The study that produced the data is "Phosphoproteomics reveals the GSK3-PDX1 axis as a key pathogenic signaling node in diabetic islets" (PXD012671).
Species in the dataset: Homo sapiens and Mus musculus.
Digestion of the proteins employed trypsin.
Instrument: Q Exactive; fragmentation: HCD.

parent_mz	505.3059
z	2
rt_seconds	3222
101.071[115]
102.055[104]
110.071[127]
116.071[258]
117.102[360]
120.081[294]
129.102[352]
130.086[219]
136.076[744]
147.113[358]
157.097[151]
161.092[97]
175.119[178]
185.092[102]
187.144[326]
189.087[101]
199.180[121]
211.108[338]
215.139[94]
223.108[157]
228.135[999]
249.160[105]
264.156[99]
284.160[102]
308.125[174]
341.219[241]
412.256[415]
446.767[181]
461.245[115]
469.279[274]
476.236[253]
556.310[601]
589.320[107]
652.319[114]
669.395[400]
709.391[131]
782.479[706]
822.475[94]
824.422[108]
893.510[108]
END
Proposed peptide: VQLISGPPAK, probability 0.99
Elemental formula: C46H80N12O13
Share of listed intensity explained: 53%
From protein: Structural maintenance of chromosomes flexible hinge domain-containing protein 1 (SMCHD1, A6NHR9)
Organism: Homo sapiens
Order not shown by the fragments: V1-Q2, P7-A9
Peak annotations: 101.071 = immonium Q, 129.102 = y1-H2O+, 130.086 = y1-NH3+, 147.113 = y1+, 211.108 = b2-NH3+, 228.135 = b2+, 341.219 = b3+, 412.256 = y4+, 446.767 = y9-H2O++, 469.279 = y5+, 556.310 = y6+, 669.395 = y7+, 782.479 = y8+, 893.510 = y9-NH3+